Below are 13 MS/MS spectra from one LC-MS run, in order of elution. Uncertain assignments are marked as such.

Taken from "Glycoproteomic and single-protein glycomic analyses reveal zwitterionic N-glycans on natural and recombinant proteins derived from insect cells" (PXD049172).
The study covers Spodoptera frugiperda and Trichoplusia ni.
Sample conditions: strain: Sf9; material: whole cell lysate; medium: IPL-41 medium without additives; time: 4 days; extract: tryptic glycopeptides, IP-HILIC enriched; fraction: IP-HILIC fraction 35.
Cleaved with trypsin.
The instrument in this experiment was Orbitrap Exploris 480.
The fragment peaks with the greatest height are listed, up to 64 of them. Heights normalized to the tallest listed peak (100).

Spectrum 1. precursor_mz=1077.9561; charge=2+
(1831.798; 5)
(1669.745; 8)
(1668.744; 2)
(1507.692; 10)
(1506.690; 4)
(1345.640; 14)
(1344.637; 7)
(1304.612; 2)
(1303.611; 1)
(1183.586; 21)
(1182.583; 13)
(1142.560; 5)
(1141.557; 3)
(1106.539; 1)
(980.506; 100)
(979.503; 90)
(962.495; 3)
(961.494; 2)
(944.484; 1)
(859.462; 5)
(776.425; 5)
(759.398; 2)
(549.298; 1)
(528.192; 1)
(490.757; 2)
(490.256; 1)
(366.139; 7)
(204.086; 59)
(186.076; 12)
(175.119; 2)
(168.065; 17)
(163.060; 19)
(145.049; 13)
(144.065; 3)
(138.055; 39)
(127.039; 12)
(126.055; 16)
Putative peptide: LN(HexNAc2Hex6)TSSVR
How sure: good
Explained peaks: ox HexNAc fragment (138.055); ox HexNAc fragment (144.065); ox HexNAc-2H2O (168.065); y1 (175.119); ox HexNAc-H2O (186.076); ox HexNAc (204.086); ox HexHexNAc (366.139); Y1²⁺ (490.256); Y1²⁺ iso1 (490.757); ox Hex2HexNAc (528.192); y5 (549.298); Y0 (776.425); Y1 (979.503); Y1 iso1 (980.506); Y2 (1182.583); Y3 (1344.637); Y4 (1506.690); Y5 (1668.744)

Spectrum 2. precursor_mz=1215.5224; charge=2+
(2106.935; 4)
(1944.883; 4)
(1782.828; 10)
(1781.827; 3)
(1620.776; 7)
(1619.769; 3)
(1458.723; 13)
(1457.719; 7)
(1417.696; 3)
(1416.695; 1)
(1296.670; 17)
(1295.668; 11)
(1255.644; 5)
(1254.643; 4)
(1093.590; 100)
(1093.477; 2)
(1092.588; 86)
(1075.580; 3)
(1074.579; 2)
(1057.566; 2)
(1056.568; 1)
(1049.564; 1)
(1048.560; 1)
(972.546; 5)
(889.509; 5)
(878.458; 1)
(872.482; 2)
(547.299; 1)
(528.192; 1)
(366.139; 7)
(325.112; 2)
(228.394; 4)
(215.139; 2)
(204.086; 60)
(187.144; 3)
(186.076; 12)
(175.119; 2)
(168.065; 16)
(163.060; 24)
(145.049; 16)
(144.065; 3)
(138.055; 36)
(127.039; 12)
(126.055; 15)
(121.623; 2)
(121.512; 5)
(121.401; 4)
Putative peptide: TIVN(HexNAc2Hex7)SSIR
How sure: good
Explained peaks: ox HexNAc fragment (138.055); ox HexNAc fragment (144.065); ox HexNAc-2H2O (168.065); y1 (175.119); ox HexNAc-H2O (186.076); a2 (187.144); ox HexNAc (204.086); b2 (215.139); ox HexHexNAc (366.139); ox Hex2HexNAc (528.192); Y0 (889.509); Y1 (1092.588); Y1 iso1 (1093.590); Y2 (1295.668); Y2 iso1 (1296.670); Y3 (1457.719); Y4 (1619.769); Y5 (1781.827)

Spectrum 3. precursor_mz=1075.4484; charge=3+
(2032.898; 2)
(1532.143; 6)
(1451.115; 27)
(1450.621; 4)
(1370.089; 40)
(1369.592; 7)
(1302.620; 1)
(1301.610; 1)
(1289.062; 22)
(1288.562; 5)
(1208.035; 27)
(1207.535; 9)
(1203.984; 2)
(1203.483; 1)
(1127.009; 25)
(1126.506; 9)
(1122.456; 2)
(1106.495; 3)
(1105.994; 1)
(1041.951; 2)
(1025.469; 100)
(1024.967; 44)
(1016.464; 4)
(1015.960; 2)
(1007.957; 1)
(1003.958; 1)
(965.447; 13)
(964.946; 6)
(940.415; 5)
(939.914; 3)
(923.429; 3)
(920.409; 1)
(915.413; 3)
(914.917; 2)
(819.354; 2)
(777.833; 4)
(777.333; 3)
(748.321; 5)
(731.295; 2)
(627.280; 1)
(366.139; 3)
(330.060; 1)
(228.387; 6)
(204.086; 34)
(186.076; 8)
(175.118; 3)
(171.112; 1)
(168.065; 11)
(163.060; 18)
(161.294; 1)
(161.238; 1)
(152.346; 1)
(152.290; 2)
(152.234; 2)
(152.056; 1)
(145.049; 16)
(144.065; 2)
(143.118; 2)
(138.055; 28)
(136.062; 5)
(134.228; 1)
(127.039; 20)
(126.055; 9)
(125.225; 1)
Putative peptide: VAPIDRN(HexNAc2Hex6)C(cam)TAPGC(cam)C(cam)VR
How sure: good
Explained peaks: ox HexNAc fragment (138.055); a2 (143.118); ox HexNAc fragment (144.065); ox HexNAc-2H2O (168.065); b2 (171.112); y1 (175.118); ox HexNAc-H2O (186.076); ox HexNAc (204.086); ox HexHexNAc (366.139); y6-NH3 (731.295); y6 (748.321); b14-H2O²⁺ (777.833); y7 (819.354); y8 (920.409); Y0²⁺ (923.429); Y1²⁺ (1024.967); Y1²⁺ iso1 (1025.469); Y2²⁺ (1126.506); Y3²⁺ (1207.535); Y4²⁺ (1288.562); Y5²⁺ (1369.592)

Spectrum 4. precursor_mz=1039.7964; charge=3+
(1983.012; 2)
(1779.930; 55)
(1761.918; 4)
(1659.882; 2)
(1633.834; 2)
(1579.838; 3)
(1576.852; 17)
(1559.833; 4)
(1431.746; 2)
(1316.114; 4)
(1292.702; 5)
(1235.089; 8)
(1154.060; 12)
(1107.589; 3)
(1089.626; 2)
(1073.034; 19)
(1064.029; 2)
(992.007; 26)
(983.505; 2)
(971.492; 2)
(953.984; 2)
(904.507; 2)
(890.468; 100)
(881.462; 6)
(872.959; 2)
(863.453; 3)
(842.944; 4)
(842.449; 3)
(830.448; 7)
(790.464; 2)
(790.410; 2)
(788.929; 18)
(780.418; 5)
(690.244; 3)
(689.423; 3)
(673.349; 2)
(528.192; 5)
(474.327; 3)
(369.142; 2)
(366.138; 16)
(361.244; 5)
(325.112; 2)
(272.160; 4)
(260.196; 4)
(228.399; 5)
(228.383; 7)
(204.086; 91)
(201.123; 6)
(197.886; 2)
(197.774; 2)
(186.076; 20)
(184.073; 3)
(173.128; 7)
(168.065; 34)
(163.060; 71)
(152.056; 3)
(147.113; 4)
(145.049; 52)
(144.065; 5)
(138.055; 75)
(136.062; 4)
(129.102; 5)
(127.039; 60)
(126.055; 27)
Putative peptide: KGTNQSITIK with an N-glycan of about 2028 Da, composition not settled
How sure: good
Explained peaks: y1-H2O (129.102); ox HexNAc fragment (138.055); ox HexNAc fragment (144.065); y1 (147.113); ox HexNAc-2H2O (168.065); ox HexNAc-H2O (186.076); ox HexNAc (204.086); y2 (260.196); y3 (361.244); ox HexHexNAc (366.138); y4 (474.327); ox Hex2HexNAc (528.192); y6 (689.423); y8 (904.507); Y0 (1089.626); Y1 (1292.702)

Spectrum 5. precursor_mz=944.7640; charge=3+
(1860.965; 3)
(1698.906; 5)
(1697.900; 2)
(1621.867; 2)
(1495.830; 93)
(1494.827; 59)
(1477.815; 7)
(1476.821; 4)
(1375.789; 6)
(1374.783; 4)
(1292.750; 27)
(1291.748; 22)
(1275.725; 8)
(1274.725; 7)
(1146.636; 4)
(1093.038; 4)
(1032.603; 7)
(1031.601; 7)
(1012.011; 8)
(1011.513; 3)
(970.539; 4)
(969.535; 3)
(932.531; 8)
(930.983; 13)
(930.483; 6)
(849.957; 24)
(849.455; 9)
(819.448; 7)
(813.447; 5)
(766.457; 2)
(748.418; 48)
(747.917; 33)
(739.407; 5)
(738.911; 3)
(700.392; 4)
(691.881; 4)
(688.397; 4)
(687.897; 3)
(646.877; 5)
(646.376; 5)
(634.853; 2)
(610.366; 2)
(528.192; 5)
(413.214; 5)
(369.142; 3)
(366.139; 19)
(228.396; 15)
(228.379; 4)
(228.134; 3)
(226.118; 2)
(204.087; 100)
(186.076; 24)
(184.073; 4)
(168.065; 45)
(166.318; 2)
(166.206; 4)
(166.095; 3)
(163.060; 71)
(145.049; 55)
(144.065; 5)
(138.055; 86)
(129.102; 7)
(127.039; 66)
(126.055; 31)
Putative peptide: INGQIGVHIVN(HexNAc2Hex7)K
How sure: good
Explained peaks: y1-H2O (129.102); ox HexNAc fragment (138.055); ox HexNAc fragment (144.065); ox HexNAc-2H2O (168.065); ox HexNAc-H2O (186.076); ox HexNAc (204.087); b2 (228.134); ox HexHexNAc (366.139); b4 (413.214); ox Hex2HexNAc (528.192); y5 (610.366); Y0²⁺ (646.376); Y0²⁺ iso1 (646.877); Y1²⁺ (747.917); Y1²⁺ iso1 (748.418); y7 (766.457); b8 (819.448); Y2²⁺ (849.455); Y3²⁺ (930.483); b9 (932.531); Y4²⁺ (1011.513); b10 (1031.601); b10 iso1 (1032.603); Y0 (1291.748); Y0 iso1 (1292.750); Y1 (1494.827); Y1 iso1 (1495.830); Y2 (1697.900)

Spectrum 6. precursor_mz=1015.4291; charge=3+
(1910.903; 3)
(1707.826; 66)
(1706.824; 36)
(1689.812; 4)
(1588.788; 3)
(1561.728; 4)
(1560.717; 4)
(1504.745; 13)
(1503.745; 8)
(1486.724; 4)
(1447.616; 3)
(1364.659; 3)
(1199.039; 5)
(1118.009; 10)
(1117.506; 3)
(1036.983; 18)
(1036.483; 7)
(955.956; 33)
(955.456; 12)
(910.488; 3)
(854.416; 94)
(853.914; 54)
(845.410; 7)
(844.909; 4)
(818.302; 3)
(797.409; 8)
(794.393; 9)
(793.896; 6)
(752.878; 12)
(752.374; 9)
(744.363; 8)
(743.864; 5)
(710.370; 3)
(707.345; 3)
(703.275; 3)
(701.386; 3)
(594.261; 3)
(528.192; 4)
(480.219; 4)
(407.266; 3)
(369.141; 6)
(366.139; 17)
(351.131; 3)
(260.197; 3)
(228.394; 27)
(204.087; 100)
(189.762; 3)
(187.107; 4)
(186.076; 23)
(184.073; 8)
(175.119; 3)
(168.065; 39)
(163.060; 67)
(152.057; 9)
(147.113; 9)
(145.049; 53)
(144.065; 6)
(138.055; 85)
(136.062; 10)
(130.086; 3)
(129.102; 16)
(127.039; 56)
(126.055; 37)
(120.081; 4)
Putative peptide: DVQHN(HexNAc2Hex7)ISSSEFIK
How sure: good
Explained peaks: immonium F (120.081); y1-H2O (129.102); y1-NH3 (130.086); ox HexNAc fragment (138.055); ox HexNAc fragment (144.065); y1 (147.113); ox HexNAc-2H2O (168.065); ox HexNAc-H2O (186.076); a2 (187.107); ox HexNAc (204.087); y2 (260.197); ox HexHexNAc (366.139); y3 (407.266); b4 (480.219); ox Hex2HexNAc (528.192); b5 (594.261); b6 (707.345); y6 (710.370); Y0²⁺ (752.374); Y0²⁺ iso1 (752.878); y7 (797.409); Y1²⁺ (853.914); Y1²⁺ iso1 (854.416); y8 (910.488); Y2²⁺ (955.456); Y3²⁺ (1036.483); Y3²⁺ iso1 (1036.983); Y4²⁺ (1117.506); Y0 (1503.745); Y0 iso1 (1504.745); Y1 (1706.824); Y1 iso1 (1707.826)

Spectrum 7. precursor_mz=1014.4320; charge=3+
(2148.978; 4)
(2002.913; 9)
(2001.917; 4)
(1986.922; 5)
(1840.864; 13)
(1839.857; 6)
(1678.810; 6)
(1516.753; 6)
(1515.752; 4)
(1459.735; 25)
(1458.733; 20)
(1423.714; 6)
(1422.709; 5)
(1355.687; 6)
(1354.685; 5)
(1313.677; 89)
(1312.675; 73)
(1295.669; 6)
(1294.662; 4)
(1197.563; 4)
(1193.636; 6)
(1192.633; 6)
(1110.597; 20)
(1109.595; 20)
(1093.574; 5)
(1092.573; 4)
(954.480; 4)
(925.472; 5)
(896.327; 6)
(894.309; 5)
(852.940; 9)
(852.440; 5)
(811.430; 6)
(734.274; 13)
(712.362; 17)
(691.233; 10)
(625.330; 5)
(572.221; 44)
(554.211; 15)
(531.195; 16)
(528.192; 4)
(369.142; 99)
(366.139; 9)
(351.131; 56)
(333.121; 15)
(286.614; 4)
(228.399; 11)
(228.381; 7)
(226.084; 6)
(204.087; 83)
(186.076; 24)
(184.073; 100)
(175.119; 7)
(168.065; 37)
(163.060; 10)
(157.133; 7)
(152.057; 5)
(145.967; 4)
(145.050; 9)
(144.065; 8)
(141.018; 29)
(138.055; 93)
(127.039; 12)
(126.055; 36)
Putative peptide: AIN(HexNAc4Hex6Fuc1)VSSYTVR picked at isotope +1
How sure: good
Explained peaks: ox HexNAc fragment (138.055); ox HexNAc fragment (144.065); a2 (157.133); ox HexNAc-2H2O (168.065); y1 (175.119); ox HexNAc-H2O (186.076); ox HexNAc (204.087); ox HexHexNAc (366.139); ox Hex2HexNAc (528.192); y5 (625.330); y6 (712.362); y7 (811.430); y8 (925.472); Y0 (1109.595); Y0 iso1 (1110.597); Y1 (1312.675); Y1 iso1 (1313.677); Y1+Fuc (1458.733); Y1+Fuc iso1 (1459.735); Y2 (1515.752); Y2 iso1 (1516.753); Y4 (1839.857); Y4 iso1 (1840.864); Y5 (2001.917); Y5 iso1 (2002.913)

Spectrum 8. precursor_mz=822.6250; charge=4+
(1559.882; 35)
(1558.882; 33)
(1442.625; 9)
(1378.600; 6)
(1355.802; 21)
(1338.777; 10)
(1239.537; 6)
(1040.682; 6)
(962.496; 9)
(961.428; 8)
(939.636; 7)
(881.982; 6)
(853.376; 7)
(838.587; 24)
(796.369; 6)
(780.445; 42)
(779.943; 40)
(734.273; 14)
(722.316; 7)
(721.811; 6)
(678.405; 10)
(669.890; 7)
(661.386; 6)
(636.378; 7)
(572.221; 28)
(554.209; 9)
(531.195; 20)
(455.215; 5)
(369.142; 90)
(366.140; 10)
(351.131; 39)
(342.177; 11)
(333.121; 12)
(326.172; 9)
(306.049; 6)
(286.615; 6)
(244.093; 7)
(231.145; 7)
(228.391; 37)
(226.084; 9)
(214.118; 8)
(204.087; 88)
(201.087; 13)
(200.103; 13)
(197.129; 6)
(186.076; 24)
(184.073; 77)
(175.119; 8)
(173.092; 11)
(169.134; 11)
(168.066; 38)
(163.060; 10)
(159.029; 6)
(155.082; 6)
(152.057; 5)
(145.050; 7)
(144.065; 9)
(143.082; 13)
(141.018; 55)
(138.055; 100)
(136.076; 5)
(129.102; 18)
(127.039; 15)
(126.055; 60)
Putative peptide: no peptide assigned

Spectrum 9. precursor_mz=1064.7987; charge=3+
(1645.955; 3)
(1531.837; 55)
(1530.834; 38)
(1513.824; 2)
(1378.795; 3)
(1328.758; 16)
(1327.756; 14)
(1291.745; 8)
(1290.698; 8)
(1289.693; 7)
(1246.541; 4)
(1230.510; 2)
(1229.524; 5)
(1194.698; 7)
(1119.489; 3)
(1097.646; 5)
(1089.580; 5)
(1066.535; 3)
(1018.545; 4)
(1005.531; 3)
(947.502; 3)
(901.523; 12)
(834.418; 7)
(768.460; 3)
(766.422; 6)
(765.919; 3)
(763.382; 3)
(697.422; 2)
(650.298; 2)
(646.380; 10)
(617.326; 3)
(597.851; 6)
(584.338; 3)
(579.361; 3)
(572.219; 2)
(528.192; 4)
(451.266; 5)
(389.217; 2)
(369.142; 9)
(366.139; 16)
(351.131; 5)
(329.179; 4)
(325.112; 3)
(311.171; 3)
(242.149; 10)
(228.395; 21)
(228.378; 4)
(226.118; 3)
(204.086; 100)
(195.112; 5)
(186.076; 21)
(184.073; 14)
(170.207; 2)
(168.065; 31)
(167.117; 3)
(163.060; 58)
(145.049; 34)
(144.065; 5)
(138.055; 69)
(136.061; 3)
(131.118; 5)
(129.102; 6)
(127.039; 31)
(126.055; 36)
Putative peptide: LQSLAALALDAN(HexNAc2Hex9)K
How sure: good
Explained peaks: y1-H2O (129.102); ox HexNAc fragment (138.055); ox HexNAc fragment (144.065); ox HexNAc-2H2O (168.065); ox HexNAc-H2O (186.076); ox HexNAc (204.086); b2 (242.149); b3-H2O (311.171); b3 (329.179); ox HexHexNAc (366.139); ox Hex2HexNAc (528.192); b6 (584.338); b7 (697.422); Y1²⁺ (765.919); Y1²⁺ iso1 (766.422); b8 (768.460); Y0 (1327.756); Y0 iso1 (1328.758); Y1 (1530.834); Y1 iso1 (1531.837)

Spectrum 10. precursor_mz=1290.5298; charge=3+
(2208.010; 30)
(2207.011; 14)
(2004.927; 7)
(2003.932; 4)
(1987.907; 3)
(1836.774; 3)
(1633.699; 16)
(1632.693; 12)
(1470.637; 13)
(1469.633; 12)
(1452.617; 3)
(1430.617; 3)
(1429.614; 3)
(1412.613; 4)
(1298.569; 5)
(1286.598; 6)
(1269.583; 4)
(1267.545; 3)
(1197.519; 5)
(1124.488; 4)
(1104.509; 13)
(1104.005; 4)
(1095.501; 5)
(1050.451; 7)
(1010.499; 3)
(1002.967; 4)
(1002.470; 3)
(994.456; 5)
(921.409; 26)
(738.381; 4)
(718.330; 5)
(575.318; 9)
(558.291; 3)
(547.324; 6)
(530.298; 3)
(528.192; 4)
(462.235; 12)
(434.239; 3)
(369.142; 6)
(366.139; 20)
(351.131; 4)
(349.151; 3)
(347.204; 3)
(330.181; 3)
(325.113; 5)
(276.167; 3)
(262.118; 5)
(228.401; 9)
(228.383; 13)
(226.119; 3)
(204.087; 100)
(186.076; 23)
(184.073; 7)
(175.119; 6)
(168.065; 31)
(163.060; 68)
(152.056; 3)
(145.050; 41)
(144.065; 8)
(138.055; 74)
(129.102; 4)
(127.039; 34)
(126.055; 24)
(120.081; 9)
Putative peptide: LSFNIYGNTFEPC(cam)N(HexNAc2Hex9)ATR picked at isotope +1
How sure: good
Explained peaks: immonium F (120.081); ox HexNAc fragment (138.055); ox HexNAc fragment (144.065); ox HexNAc-2H2O (168.065); y1 (175.119); ox HexNAc-H2O (186.076); ox HexNAc (204.087); int(FN) (262.118); y2 (276.167); b3-H2O (330.181); y3 (347.204); int(SFN) (349.151); ox HexHexNAc (366.139); a4 (434.239); b4 (462.235); ox Hex2HexNAc (528.192); a5 (547.324); b5-NH3 (558.291); b5 (575.318); y6 (718.330); b6 (738.381); Y0²⁺ (1002.470); Y0²⁺ iso1 (1002.967); b9 (1010.499); y9 (1095.501); Y1²⁺ (1104.005); Y1²⁺ iso1 (1104.509); b11-NH3 (1269.583); b11 (1286.598); y12 (1429.614); y12 iso1 (1430.617); Y0 (2003.932); Y0 iso1 (2004.927); Y1 (2207.011); Y1 iso1 (2208.010)

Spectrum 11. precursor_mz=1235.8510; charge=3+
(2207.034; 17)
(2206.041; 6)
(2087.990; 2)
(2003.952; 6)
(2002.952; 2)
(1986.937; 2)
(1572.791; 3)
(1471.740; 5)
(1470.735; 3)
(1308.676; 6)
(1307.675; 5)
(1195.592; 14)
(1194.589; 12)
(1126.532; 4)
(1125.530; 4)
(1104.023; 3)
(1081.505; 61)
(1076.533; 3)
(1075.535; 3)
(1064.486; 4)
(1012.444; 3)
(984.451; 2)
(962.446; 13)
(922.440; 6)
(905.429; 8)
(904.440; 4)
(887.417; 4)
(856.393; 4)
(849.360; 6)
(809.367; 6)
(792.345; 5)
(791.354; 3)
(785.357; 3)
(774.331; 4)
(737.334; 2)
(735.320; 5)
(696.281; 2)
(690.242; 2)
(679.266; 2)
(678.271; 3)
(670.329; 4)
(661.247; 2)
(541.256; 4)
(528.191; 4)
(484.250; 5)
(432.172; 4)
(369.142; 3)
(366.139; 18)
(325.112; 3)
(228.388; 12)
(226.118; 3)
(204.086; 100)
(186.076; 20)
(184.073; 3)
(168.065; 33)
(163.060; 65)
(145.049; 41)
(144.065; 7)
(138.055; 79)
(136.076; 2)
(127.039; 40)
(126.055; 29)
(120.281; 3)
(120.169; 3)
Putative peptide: STNETYLLPQADWHNIT with an N-glycan of composition HexNAc2Hex8 (+1702.581 Da); the site is not settled
How sure: good
Explained peaks: immonium Y (136.076); ox HexNAc fragment (138.055); ox HexNAc fragment (144.065); ox HexNAc-2H2O (168.065); ox HexNAc-H2O (186.076); ox HexNAc (204.086); int(PQ) (226.118); ox HexHexNAc (366.139); b4 (432.172); y4 (484.250); ox Hex2HexNAc (528.191); y9²⁺ (541.256); y5 (670.329); b6-H2O (678.271); b6 (696.281); int(PQADWH) (735.320); y6 (785.357); b7-H2O (791.354); b7-NH3 (792.345); b7 (809.367); y7 (856.393); b8-H2O (904.440); b8-NH3 (905.429); y8 (984.451); y9-NH3 (1064.486); y9 (1081.505); y10 (1194.589); y10 iso1 (1195.592); y11 (1307.675); y11 iso1 (1308.676); y12 (1470.735); y12 iso1 (1471.740); Y0 (2002.952); Y1 (2206.041)

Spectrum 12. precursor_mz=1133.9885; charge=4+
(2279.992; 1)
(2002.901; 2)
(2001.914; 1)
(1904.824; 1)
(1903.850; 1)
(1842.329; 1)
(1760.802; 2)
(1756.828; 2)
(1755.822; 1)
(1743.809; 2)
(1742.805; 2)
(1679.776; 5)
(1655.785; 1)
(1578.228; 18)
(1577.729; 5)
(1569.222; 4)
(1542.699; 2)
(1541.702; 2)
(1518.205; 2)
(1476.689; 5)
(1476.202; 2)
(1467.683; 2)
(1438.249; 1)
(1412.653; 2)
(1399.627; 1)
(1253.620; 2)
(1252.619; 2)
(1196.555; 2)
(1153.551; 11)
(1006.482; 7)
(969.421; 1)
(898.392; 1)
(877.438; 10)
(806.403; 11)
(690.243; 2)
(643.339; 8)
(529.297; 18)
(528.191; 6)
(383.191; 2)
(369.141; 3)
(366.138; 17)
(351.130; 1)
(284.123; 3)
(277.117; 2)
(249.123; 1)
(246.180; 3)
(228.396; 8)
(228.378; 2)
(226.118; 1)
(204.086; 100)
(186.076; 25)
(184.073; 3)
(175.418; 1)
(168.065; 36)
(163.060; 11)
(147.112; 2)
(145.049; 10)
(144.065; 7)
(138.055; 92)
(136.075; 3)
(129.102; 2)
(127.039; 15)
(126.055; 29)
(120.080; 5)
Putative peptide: none found

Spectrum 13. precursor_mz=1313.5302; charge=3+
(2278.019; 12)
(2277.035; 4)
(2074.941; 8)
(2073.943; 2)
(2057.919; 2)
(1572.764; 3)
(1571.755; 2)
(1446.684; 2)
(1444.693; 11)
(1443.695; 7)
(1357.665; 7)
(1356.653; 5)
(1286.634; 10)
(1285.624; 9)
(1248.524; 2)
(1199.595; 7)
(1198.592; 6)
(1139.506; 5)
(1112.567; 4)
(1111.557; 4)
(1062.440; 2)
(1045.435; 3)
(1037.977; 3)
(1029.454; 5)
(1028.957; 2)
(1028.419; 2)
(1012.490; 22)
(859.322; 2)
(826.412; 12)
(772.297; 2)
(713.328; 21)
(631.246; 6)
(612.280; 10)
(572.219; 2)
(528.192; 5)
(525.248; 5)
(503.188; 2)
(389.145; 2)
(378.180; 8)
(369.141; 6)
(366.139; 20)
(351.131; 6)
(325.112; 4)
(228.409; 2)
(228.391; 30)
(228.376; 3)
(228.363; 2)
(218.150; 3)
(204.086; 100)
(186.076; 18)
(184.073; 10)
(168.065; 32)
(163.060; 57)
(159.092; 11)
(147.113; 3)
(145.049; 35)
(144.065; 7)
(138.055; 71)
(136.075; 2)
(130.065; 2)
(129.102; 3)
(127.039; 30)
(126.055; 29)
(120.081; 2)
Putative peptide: no reliable match